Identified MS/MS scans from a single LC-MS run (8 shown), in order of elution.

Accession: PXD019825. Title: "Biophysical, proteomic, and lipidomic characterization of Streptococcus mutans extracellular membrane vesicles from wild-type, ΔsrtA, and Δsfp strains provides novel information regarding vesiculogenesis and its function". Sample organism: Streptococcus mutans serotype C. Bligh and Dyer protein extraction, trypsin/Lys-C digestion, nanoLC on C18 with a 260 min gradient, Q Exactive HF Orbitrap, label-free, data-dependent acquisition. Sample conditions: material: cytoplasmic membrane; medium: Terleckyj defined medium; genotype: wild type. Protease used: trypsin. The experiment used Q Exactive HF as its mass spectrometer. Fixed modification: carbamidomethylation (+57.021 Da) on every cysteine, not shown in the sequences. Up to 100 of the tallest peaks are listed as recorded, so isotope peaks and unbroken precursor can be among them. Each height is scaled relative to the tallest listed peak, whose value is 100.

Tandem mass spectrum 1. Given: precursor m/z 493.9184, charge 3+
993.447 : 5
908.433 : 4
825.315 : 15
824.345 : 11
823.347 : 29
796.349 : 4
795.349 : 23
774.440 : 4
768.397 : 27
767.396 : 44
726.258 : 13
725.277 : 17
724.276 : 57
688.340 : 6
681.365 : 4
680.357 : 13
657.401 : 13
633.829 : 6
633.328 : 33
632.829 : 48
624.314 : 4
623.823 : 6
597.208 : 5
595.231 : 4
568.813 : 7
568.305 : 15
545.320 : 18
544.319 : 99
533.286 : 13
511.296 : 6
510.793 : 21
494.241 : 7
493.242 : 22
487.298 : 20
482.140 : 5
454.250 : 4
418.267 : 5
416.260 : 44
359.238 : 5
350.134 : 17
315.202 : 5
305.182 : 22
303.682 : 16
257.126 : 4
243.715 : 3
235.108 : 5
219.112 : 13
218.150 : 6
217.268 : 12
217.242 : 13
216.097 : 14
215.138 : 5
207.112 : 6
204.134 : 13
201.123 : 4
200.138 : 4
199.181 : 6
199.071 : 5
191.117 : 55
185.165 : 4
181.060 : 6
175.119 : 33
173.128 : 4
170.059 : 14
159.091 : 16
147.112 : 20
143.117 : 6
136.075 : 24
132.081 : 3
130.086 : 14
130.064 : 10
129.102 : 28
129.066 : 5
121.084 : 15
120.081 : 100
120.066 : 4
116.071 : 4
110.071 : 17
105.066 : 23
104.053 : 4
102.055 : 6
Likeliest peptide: SQEDIEVLGAGALR, carrying a sodium ion in place of a proton (+21.982 Da) at an undetermined site
Probability correct: 90%
Organism: Streptococcus mutans
Peaks accounted for:
  544.319 y6
  724.276 b6
  632.829 y12++
  416.260 y4
  175.119 y1
  633.328 y12++ isotope
  823.347 b7
  795.349 a7
  510.793 y10++
  487.298 y5
  545.320 y6 isotope
  725.277 b6 isotope
  568.305 y11++
  216.097 b2
  657.401 y7
  824.345 b7 isotope
  511.296 y10++ isotope
  623.823 y12-H2O++
  688.340 y13-NH3++
  102.055 imm(E)
  633.829 y12++ 2nd isotope
  993.447 b9
  199.071 b2-NH3
  359.238 y3
  624.314 y12-NH3++
  796.349 a7 isotope
  454.250 y9++

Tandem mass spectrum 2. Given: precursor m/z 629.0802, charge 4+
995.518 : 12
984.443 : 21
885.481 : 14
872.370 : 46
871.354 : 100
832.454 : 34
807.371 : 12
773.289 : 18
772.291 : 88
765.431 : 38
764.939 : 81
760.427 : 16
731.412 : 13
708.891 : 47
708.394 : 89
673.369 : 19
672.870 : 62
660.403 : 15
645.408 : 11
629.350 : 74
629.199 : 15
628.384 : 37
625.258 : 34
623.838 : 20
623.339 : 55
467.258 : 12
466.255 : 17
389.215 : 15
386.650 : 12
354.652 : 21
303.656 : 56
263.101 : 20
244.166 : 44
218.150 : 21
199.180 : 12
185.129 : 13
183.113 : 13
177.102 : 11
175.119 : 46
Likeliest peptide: ASHDVDM[+15.9949]VILAVGFRPNTALGNAK as its M+1 isotope
Probability correct: 90%
Mods: oxidation on M7
Peaks accounted for:
  871.354 b8
  708.394 y14++
  772.291 b7
  764.939 y15++
  672.870 y13++
  623.339 y12++
  708.891 y14++ isotope
  625.258 b6
  984.443 b9
  218.150 y2
  623.838 y12++ isotope
  673.369 y13++ isotope
  773.289 b7 isotope
  389.215 y4
  885.481 y9
  185.129 int LA
  386.650 b7++

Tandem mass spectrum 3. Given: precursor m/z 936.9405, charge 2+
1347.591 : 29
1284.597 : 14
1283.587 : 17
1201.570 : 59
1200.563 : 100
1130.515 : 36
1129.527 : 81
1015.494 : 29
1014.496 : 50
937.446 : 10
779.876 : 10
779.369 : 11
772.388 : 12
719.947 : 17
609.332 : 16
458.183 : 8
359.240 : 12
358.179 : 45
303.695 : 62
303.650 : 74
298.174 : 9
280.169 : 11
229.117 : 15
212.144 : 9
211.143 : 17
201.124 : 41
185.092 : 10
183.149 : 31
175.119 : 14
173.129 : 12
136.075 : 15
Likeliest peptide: DISPLM[+15.9949]AN[+0.9840]GNAYSYAIR
Probability correct: 99%
Mods: oxidation on M6 and deamidation on N8
Error: -3.2 ppm
Organism: Streptococcus mutans
Peaks accounted for:
  1200.563 y11
  1129.527 y10
  1201.570 y11 isotope
  1014.496 y9
  358.179 int PLM[+15.9949]
  201.124 a2
  183.149 int PL-CO
  1347.591 y12
  1015.494 y9 isotope
  211.143 int PL
  609.332 y5
  136.075 imm(Y)
  229.117 b2
  175.119 y1
  359.240 y3
  772.388 y6
  779.369 y14++
  779.876 y14++ isotope
  185.092 int SP
  298.174 int ISP

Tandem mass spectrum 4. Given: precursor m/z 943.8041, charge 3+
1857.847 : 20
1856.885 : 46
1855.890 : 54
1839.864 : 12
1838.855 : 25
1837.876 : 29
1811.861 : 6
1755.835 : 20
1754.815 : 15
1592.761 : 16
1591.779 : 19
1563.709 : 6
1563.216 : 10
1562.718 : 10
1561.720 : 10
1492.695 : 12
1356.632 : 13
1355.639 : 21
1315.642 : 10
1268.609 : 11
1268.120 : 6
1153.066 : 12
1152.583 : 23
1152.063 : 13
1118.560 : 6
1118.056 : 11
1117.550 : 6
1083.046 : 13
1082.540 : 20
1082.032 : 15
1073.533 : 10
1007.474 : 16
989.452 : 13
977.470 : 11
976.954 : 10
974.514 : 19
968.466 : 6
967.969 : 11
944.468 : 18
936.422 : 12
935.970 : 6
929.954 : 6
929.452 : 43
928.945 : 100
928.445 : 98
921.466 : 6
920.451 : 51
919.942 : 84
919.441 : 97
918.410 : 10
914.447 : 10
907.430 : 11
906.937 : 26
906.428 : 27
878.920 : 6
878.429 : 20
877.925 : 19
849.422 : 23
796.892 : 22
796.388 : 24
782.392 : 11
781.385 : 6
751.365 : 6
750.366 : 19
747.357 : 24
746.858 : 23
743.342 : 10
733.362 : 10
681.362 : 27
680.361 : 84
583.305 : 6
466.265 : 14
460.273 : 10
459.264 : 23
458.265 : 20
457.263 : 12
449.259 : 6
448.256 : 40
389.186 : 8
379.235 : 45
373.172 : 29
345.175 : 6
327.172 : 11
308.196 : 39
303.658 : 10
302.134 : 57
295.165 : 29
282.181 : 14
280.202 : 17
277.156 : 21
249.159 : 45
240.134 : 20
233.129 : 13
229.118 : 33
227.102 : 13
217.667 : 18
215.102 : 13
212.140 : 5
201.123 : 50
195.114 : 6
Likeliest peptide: YITDKEVASGYQHVYTPPIASVDLY
Probability correct: 99%
Mods: none
Error: -0.1 ppm
Organism: Streptococcus mutans
Peaks accounted for:
  928.945 b16++ isotope
  928.445 b16++
  919.441 b16-H2O++
  919.942 b16-H2O++ isotope
  302.134 int SVD
  1855.890 b16
  920.451 b16-H2O++ 2nd isotope
  201.123 int EV-CO
  1856.885 b16 isotope
  249.159 a2
  379.235 int PPIA
  929.452 b16++ 2nd isotope
  308.196 int PPI
  229.118 int EV
  295.165 y2
  373.172 int DKE
  1837.876 b16-H2O
  1838.855 b16-NH3
  796.388 b14++
  747.357 b13++ isotope
  746.858 b13++
  849.422 b7
  1152.583 b21-NH3++
  796.892 b14++ isotope
  277.156 b2
  1355.639 b12
  1082.540 b19++ isotope
  878.429 b15++ isotope
  750.366 b6
  974.514 y9
  877.925 b15++
  1591.779 b14
  1754.815 b15
  1082.032 b19++
  466.265 int PPIAS
  282.181 int PIA
  215.102 int VD
  1083.046 b19++ 2nd isotope
  1356.632 b12 isotope
  1152.063 b21-H2O++
  1492.695 b13
  1839.864 b16-NH3 isotope
  1268.609 y23-NH3++
  1118.056 b20++ isotope
  967.969 b17-H2O++
  1315.642 b24-H2O++
  1073.533 b19-NH3++
  976.954 b17++
  751.365 b6 isotope
  1117.550 b20++
  1268.120 b23++
  968.466 b17-H2O++ isotope
  929.954 b16++ 3rd isotope
  345.175 int TDK
  1118.560 b20++ 2nd isotope
  583.305 int PIASVD
  195.114 int PP

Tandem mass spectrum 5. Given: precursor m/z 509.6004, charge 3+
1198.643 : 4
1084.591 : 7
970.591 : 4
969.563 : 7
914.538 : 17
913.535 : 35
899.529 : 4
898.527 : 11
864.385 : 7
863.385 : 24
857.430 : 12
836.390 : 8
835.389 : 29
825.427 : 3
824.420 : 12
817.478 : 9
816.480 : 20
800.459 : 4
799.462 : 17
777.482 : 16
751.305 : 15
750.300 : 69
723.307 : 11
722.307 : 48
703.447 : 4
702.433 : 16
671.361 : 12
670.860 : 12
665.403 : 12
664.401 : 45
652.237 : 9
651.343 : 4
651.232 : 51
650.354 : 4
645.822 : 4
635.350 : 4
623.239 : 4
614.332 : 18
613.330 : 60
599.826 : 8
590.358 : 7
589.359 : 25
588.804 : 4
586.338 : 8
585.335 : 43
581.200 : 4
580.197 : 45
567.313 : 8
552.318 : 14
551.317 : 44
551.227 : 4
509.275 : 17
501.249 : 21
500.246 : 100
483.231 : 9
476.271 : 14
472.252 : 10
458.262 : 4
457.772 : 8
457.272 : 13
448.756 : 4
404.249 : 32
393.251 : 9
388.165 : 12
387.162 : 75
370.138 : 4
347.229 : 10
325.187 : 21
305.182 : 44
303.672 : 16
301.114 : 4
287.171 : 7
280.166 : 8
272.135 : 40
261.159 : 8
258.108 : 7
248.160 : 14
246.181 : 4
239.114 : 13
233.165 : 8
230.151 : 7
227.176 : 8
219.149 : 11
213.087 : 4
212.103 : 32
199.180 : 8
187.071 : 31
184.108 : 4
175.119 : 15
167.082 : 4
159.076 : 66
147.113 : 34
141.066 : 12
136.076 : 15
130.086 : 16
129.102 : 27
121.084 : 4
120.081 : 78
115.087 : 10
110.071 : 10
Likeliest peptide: DAAANDAVILFVGTK and a sodium ion in place of a proton (+21.982 Da), position not fixed by the fragments
Probability correct: 90%
Organism: Streptococcus mutans
Peaks accounted for:
  120.081 imm(F)
  750.300 b8
  159.076 a2
  651.232 b7
  722.307 a8
  664.401 y6
  580.197 b6
  551.317 y5
  305.182 y3
  147.113 y1
  404.249 y4
  187.071 b2
  835.389 a9
  129.102 y1-H2O
  863.385 b9
  130.086 y1-NH3
  777.482 y7
  751.305 b8 isotope
  552.318 y5 isotope
  248.160 y2
  670.860 y13++
  665.403 y6 isotope
  671.361 y13++ isotope
  723.307 a8 isotope
  652.237 b7 isotope
  199.180 int IL-CO
  227.176 int IL
  261.159 int LF
  233.165 int LF-CO
  599.826 y11++
  836.390 a9 isotope
  1084.591 y10
  864.385 b9 isotope
  287.171 y3-H2O
  230.151 y2-H2O
  258.108 b3
  121.084 imm(F) isotope
  623.239 a7
  635.350 y12++
  581.200 b6 isotope
  1198.643 y11

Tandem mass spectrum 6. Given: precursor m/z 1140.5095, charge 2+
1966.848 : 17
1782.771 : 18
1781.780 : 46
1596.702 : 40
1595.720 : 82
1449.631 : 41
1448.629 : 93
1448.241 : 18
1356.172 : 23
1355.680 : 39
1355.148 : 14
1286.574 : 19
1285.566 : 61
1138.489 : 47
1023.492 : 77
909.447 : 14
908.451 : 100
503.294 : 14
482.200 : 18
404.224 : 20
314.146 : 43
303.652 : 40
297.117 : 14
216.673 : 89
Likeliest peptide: NAQGQWFYFDN[+0.9840]NGYAVTGAR
Probability correct: 85%
Also possible: anything else, probability 15%
Mods: deamidation on N11
Error: +0.5 ppm
Organism: Streptococcus mutans
Peaks accounted for:
  908.451 y9
  1448.629 y13
  1595.720 y14
  1023.492 y10
  1285.566 y12
  1138.489 y11
  1781.780 y15
  314.146 b3
  1449.631 y13 isotope
  404.224 y4
  1286.574 y12 isotope
  1782.771 y15 isotope
  482.200 b5-NH3
  1966.848 y17
  909.447 y9 isotope
  297.117 b3-NH3
  503.294 y5

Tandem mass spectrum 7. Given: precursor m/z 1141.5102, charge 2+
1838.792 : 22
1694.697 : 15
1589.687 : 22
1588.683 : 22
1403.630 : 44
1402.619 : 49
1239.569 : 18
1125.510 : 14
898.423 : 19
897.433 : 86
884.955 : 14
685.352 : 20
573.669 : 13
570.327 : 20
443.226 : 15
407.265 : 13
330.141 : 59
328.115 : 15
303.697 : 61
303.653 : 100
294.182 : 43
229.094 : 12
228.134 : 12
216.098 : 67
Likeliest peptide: TNNLSYWYNNNPDDYLFK as its M+1 isotope
Probability correct: 99%
Mods: none
Organism: Streptococcus mutans
Peaks accounted for:
  897.433 y7
  216.098 b2
  330.141 b3
  1402.619 y11
  1403.630 y11 isotope
  294.182 y2
  1838.792 y14
  1588.683 y12
  1589.687 y12 isotope
  685.352 y5
  570.327 y4
  1239.569 y10
  443.226 b4
  1694.697 b14-NH3
  328.115 int PDD
  1125.510 y9
  407.265 y3
  229.094 int NN
  228.134 int NL

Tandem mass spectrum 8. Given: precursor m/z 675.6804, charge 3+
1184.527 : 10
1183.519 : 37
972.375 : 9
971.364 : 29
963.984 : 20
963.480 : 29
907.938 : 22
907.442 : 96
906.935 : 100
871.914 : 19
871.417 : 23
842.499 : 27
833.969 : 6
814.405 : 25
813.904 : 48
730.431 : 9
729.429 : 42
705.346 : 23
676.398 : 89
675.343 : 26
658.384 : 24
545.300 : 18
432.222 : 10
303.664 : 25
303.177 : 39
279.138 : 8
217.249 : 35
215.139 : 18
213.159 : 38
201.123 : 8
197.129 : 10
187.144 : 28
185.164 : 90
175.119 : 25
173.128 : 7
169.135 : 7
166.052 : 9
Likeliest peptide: VLADFAEATQDIAIIEQR + a sodium ion in place of a proton (+21.982 Da) (site open)
Probability correct: 90%
Organism: Streptococcus mutans
Peaks accounted for:
  906.935 y16++
  907.442 y16++ isotope
  185.164 a2
  813.904 y14++
  729.429 y6
  303.177 y2
  213.159 b2
  1183.519 b11
  963.480 y17++
  842.499 y7
  175.119 y1
  814.405 y14++ isotope
  658.384 y5
  871.417 y15++
  907.938 y16++ 2nd isotope
  963.984 y17++ isotope
  871.914 y15++ isotope
  545.300 y4
  432.222 y3
  1184.527 b11 isotope
  730.431 y6 isotope